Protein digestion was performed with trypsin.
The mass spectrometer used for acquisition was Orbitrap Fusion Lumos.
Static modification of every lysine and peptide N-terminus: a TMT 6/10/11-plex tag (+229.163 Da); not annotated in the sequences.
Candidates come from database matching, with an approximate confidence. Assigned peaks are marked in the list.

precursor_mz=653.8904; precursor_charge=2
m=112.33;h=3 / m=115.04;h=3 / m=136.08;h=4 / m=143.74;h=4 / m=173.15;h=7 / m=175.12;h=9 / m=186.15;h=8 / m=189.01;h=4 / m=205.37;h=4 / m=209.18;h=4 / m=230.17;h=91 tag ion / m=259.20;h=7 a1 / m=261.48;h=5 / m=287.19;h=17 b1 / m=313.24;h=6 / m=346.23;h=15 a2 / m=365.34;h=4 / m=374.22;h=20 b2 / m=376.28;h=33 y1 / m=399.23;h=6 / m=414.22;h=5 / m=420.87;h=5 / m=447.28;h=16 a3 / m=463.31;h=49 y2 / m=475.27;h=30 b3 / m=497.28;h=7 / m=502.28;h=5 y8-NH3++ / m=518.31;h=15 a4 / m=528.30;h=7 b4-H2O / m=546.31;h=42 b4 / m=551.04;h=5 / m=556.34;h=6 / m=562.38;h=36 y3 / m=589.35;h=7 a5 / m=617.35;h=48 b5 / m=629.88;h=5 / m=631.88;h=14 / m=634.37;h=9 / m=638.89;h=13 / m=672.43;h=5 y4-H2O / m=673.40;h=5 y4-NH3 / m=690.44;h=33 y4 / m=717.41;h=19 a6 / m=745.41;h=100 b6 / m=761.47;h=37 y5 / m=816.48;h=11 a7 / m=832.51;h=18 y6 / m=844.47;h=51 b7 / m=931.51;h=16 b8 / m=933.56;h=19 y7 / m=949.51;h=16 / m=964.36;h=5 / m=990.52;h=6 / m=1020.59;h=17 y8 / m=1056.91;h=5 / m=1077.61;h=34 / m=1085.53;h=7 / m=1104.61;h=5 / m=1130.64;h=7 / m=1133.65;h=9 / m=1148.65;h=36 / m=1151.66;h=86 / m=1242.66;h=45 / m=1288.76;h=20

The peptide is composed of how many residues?
It has 9 residues.

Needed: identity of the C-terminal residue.
Lysine [K].

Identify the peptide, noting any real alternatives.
{"GSTAAQVSK": "99%"}

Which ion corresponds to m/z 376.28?
m/z 376.28 is y1: the last residue (K), charge 1+.

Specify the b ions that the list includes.
b1, b2, b3, b4, b5, b6, b7 and b8.

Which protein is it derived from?
Serpin domain-containing protein (A0A8C0T3N9), residues 112 to 120 (not unique: other genes encoding it, 4).

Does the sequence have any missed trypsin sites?
Missed sites: 0.